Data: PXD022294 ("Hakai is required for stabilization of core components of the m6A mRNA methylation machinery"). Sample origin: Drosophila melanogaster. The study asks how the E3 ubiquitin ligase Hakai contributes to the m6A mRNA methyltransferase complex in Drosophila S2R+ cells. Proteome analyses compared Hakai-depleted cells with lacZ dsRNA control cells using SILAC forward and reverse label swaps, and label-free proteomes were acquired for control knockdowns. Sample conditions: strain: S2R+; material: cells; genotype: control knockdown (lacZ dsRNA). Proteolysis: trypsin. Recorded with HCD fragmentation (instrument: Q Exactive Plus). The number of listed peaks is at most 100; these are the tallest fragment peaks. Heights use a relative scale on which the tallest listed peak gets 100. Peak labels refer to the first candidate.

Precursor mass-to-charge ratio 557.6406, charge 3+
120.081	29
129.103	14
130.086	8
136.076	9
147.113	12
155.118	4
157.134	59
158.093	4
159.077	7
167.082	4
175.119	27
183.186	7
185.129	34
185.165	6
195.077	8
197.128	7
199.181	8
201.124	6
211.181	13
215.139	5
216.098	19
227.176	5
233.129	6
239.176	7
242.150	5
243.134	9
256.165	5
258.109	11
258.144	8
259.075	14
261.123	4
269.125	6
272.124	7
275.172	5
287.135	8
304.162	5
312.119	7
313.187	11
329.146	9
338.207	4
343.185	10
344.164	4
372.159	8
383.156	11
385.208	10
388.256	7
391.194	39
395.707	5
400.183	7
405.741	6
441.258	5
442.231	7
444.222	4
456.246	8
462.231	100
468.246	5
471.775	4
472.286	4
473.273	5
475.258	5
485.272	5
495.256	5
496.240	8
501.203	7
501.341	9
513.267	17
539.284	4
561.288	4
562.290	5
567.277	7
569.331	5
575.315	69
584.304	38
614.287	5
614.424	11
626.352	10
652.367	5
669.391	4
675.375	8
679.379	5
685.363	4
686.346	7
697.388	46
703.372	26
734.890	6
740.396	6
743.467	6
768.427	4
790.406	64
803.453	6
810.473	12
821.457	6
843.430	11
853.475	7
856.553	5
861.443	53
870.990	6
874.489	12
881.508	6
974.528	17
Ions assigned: 157.134 is a2; 158.093 is y1-NH3; 159.077 is AS internal; 175.119 is y1; 185.129 is b2; 199.181 is LI-CO internal; 216.098 is SQ internal; 227.176 is LI internal; 242.150 is IQ internal; 256.165 is AAL internal; 258.109 is QE internal; 272.124 is EAA internal; 287.135 is y2-NH3; 304.162 is y2; 313.187 is b3; 329.146 is QEA internal; 343.185 is y6-H2O²⁺; 385.208 is EAAL internal; 391.194 is y3; 395.707 is y7²⁺; 400.183 is QEAA internal; 442.231 is b4; 444.222 is y4-H2O; 462.231 is y4; 485.272 is a5; 495.256 is b5-H2O; 496.240 is b5-NH3; 513.267 is b5; 567.277 is b6-NH3; 575.315 is y5; 584.304 is b6; 669.391 is a7; 679.379 is b7-H2O; 685.363 is y6-H2O; 686.346 is y6-NH3; 697.388 is b7; 703.372 is y6; 734.890 is y14-H2O²⁺; 790.406 is y7; 810.473 is b8; 843.430 is y8-H2O; 861.443 is y8; 881.508 is b9; 974.528 is y9
Proposed peptides:
1. AIQEAALIASQLASER (secure)
PTMs: none
Elemental formula: C71H123N21O25
Theoretical neutral mass: 1669.8999 Da
Intensity explained: 67%
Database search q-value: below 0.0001
Protein: 1-phosphatidylinositol 4,5-bisphosphate phosphodiesterase gamma (sl, Q9VXH3)
Precursor neutral mass: 1669.900 Da